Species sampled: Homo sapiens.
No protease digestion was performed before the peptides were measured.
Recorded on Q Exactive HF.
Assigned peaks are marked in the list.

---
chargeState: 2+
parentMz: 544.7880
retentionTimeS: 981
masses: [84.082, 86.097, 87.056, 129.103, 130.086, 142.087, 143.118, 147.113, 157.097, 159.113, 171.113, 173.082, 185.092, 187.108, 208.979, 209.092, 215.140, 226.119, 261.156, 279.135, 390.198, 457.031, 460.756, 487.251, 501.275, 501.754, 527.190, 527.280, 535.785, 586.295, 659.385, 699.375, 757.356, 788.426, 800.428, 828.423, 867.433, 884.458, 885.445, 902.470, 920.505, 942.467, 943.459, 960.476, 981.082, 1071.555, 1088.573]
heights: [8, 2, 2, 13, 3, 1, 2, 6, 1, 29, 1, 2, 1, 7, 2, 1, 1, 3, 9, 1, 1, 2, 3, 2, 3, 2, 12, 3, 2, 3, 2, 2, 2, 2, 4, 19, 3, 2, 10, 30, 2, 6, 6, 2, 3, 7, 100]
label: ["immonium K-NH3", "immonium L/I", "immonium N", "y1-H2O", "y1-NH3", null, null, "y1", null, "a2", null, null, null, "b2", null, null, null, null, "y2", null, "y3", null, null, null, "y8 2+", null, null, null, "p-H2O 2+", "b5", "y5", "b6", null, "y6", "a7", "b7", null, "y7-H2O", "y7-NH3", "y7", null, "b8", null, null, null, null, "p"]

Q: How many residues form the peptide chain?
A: A total of 9 residues.

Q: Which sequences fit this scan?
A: SVNERIENK
Confidence: 0.99
Other contenders: none close